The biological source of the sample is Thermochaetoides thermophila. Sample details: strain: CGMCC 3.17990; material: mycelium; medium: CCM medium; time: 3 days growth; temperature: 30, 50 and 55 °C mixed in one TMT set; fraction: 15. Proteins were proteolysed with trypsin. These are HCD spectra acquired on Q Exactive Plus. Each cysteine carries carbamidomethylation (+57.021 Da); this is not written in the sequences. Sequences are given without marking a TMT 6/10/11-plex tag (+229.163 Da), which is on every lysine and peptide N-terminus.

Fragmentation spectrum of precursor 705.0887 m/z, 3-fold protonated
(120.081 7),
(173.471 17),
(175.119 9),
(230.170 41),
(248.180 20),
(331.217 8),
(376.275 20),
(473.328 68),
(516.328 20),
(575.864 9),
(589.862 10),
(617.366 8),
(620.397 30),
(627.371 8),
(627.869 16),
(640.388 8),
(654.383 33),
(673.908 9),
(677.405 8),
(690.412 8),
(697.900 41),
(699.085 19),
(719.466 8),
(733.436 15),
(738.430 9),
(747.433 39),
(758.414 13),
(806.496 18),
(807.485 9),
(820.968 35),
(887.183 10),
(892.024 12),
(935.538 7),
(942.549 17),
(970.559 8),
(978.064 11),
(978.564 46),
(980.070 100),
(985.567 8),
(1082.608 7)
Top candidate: TTLKEFESVFPK [0.99]
Modifications: only the fixed ones
Elemental formula: C91[13C]12H164N17[15N]3O26
Precursor error: +0.2 ppm
Explained intensity: 55%
Backbone bonds with an ion: 8 of 11
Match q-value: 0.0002
Source protein: Putative farnesyl pyrophosphate protein (CTHT_0028580, G0S7R8)
Species: Chaetomium thermophilum
Residues whose order the peaks leave open: T2-E5
Ion assignments:
(120.081 7) immonium F,
(173.471 17) unassigned,
(175.119 9) unassigned,
(230.170 41) intact tag,
(248.180 20) unassigned,
(331.217 8) b1,
(376.275 20) y1,
(473.328 68) y2,
(516.328 20) b5 2+,
(575.864 9) unassigned,
(589.862 10) b6 2+,
(617.366 8) unassigned,
(620.397 30) y3,
(627.371 8) unassigned,
(627.869 16) unassigned,
(640.388 8) unassigned,
(654.383 33) b7 2+,
(673.908 9) unassigned,
(677.405 8) unassigned,
(690.412 8) unassigned,
(697.900 41) b8 2+,
(699.085 19) precursor-H2O 3+,
(719.466 8) y4,
(733.436 15) unassigned,
(738.430 9) b9-H2O 2+,
(747.433 39) b9 2+,
(758.414 13) unassigned,
(806.496 18) y5,
(807.485 9) unassigned,
(820.968 35) b10 2+,
(887.183 10) unassigned,
(892.024 12) y11 2+,
(935.538 7) y6,
(942.549 17) unassigned,
(970.559 8) unassigned,
(978.064 11) unassigned,
(978.564 46) unassigned,
(980.070 100) unassigned,
(985.567 8) unassigned,
(1082.608 7) y7